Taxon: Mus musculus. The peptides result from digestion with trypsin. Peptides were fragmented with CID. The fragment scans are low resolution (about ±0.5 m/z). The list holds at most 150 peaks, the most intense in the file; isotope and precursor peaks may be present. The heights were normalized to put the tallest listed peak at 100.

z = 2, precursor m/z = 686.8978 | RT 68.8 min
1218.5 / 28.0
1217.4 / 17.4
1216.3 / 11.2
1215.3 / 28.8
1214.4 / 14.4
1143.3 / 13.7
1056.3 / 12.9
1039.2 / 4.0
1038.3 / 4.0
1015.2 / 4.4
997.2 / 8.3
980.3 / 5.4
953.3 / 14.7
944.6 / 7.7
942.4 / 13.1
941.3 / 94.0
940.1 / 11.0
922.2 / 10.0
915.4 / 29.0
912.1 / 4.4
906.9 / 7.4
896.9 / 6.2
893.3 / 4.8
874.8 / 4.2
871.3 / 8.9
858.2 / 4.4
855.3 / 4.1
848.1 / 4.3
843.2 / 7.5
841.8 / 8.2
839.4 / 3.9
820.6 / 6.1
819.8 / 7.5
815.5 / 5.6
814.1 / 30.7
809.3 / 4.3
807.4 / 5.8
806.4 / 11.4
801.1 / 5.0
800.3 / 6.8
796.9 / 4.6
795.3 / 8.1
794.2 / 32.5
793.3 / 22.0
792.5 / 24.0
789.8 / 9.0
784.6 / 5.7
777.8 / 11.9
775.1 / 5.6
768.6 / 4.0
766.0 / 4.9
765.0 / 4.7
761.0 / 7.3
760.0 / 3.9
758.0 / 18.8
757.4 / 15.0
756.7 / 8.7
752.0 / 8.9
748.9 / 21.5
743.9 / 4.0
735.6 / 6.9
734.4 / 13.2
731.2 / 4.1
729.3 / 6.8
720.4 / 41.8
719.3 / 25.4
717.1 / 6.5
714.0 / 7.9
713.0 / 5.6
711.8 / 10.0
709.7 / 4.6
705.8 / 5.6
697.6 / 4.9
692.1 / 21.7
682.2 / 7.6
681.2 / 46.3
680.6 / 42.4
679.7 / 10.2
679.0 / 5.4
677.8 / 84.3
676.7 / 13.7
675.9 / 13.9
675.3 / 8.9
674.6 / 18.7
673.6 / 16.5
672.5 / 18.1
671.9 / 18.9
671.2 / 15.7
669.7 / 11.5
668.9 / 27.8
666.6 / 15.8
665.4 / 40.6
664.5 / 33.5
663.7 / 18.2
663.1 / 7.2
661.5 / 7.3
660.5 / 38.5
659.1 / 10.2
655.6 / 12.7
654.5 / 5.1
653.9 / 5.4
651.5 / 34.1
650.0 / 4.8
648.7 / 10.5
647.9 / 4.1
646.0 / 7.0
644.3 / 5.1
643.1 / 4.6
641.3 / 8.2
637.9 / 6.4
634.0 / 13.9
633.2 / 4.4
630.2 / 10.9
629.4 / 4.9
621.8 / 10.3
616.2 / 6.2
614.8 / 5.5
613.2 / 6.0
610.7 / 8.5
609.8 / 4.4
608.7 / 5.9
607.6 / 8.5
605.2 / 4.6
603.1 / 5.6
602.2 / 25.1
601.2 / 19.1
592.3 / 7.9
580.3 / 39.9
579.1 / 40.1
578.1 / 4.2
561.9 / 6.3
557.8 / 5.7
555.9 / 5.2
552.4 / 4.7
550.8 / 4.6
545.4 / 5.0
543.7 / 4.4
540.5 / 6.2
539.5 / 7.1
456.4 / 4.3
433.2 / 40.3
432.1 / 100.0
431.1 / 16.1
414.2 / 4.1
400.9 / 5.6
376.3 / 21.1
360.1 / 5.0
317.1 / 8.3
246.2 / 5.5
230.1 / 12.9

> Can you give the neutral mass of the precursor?
The neutral mass is 1371.781 Da, from (m/z − 1.00728) × 2.

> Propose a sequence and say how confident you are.
[+229.1629]-SDFITFGK[+229.1629] (prob. 99%)

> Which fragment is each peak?
m/z 317.1: b1
m/z 376.3: y1
m/z 414.2: b2-H2O
m/z 432.1: b2
m/z 579.1: b3
m/z 580.3: y3
m/z 677.8: prec-H2O^2+
m/z 681.2: y4
m/z 682.2: y4 13C
m/z 692.1: b4
m/z 793.3: b5
m/z 794.2: y5
m/z 795.3: y5 13C
m/z 941.3: y6
m/z 942.4: y6 13C
m/z 997.2: b7
m/z 1056.3: y7

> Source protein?
Protocadherin alpha-10 (Pcdha10, Q91Y20), residues 907 to 914; number of other genes with the same peptide: 18.